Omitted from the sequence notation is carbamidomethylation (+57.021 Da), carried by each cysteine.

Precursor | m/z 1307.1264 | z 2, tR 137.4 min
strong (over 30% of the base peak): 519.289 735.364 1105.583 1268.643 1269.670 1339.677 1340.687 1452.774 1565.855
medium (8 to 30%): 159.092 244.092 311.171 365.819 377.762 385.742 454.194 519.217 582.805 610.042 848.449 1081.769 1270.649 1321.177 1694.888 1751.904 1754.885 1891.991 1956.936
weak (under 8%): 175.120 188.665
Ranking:
#1 ENIDWGM(+15.99)GELLAYGSLLSEGTSVR: near certain, 99%
Modified residues: oxidation on M7
Intensity explained: 76%
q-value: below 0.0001
From protein: oxoglutarate dehydrogenase (succinyl-transferring) (B9G79_05650, A0A1Z3N6K0)
Precursor neutral mass: 2612.238 Da
Stretches of unproven order: E1-N2, I3-M7, G14-L16, S18-E19, G20-V23
Peaks accounted for:
1268.64 y12+
1340.69 y13+ isotope
1339.68 y13+
1105.58 y11+
735.36 y7+
1452.77 y14+
519.29 y5+
1565.86 y15+
1751.90 y17+
244.09 b2+
848.45 y8+
1694.89 y16+
159.09 immonium W
454.19 b4-H2O+
175.12 y1+

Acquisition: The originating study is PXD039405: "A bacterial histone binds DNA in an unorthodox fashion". Experimental condition: organism: Bdellovibrio bacteriovorus; material: cells; extract: whole cell extract; method: Q Exactive, HCD, 120 min gradient. Enzymatic digestion was performed using trypsin. Fragmentation | HCD.